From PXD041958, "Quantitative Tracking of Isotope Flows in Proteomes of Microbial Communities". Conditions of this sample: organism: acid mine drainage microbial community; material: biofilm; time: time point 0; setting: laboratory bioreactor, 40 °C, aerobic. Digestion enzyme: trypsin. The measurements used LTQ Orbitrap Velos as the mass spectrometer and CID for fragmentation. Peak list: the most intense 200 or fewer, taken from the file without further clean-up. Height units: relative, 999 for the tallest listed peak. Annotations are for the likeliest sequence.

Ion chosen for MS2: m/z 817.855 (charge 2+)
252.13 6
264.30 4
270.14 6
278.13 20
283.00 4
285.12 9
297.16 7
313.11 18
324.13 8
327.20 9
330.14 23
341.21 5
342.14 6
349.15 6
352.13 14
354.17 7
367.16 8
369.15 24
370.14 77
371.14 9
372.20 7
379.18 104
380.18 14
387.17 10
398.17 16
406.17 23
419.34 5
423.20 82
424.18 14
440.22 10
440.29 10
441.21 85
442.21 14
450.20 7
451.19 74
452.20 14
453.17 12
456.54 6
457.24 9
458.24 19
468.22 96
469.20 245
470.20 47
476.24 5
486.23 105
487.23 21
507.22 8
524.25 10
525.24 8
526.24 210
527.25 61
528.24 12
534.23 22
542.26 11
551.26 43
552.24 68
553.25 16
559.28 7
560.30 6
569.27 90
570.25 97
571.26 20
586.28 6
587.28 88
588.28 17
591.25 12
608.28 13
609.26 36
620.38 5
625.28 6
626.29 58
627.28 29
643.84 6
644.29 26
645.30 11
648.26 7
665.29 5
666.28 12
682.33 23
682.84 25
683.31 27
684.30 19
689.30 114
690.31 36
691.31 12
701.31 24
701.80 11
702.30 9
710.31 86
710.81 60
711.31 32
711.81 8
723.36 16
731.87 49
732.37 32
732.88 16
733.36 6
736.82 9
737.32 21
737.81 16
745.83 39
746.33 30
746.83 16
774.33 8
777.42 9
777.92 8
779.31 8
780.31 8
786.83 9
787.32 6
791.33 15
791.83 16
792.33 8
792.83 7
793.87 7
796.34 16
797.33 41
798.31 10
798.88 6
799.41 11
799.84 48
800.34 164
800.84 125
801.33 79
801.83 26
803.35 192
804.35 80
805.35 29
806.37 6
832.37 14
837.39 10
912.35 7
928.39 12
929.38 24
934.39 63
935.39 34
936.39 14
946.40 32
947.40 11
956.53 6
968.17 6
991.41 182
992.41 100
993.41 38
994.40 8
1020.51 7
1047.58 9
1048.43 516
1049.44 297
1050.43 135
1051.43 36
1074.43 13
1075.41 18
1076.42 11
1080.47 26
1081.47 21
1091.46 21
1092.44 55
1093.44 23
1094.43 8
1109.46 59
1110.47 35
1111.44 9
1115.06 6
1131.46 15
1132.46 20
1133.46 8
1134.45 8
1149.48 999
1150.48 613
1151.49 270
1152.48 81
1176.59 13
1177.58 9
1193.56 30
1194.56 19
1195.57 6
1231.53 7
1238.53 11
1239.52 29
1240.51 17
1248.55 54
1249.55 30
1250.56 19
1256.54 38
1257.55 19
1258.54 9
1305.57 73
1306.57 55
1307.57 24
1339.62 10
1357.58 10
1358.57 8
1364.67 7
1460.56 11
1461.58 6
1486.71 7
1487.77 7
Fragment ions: 278.13 y2, 313.11 b4-NH3, 330.14 b4, 369.15 b5-H2O, 370.14 b5-NH3, 379.18 y3, 380.18 y3 isotope, 387.17 b5, 458.24 a6, 468.22 b6-H2O, 469.20 b6-NH3, 470.20 b6-NH3 isotope, 486.23 b6, 487.23 b6 isotope, 526.24 y4, 527.25 y4 isotope, 559.28 a7, 569.27 b7-H2O, 570.25 b7-NH3, 571.26 b7-NH3 isotope, 587.28 b7, 588.28 b7 isotope, 626.29 b8-H2O, 644.29 b8, 645.30 b8 isotope, 683.31 b9-H2O, 684.30 b9-NH3, 689.30 y5, 690.31 y5 isotope, 691.31 y5 2nd isotope, 701.80 y13-NH3^2, 702.30 y13-NH3^2 isotope, 710.31 y13^2, 710.81 y13^2 isotope, 711.31 y13^2 2nd isotope, 711.81 y13^2 3rd isotope, 736.82 y14-H2O^2, 737.32 y14-NH3^2, 745.83 y14^2, 746.33 y14^2 isotope, 746.83 y14^2 2nd isotope, 774.33 y15^2, 803.35 y6, 804.35 y6 isotope, 805.35 y6 2nd isotope, 832.37 b10, 928.39 b11-H2O, 929.38 b11-NH3, 934.39 y7, 935.39 y7 isotope, 936.39 y7 2nd isotope, 946.40 b11, 947.40 b11 isotope, 991.41 y8, 992.41 y8 isotope, 993.41 y8 2nd isotope, 1048.43 y9, 1049.44 y9 isotope, 1050.43 y9 2nd isotope, 1051.43 y9 3rd isotope, 1081.47 a12, 1091.46 b12-H2O, 1092.44 b12-NH3, 1093.44 b12-NH3 isotope, 1109.46 b12, 1110.47 b12 isotope, 1131.46 y10-H2O, 1132.46 y10-NH3, 1133.46 y10-NH3 isotope, 1149.48 y10, 1150.48 y10 isotope, 1151.49 y10 2nd isotope, 1152.48 y10 3rd isotope, 1231.53 y11-NH3, 1238.53 b13-H2O, 1239.52 b13-NH3, 1240.51 b13-NH3 isotope, 1248.55 y11, 1249.55 y11 isotope, 1256.54 b13, 1257.55 b13 isotope, 1305.57 y12, 1306.57 y12 isotope, 1307.57 y12 2nd isotope, 1357.58 b14
Best hit: SGANGVTGGMNYFTCR
Estimated probability: 0.99
Modified residues: none
Elemental formula: C67H103N21O23S2
Calculated monoisotopic mass: 1633.6977 Da
Share of listed intensity explained: 76%
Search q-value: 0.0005
Observed mass: 1633.695 Da
Order not shown by the fragments: C15-R16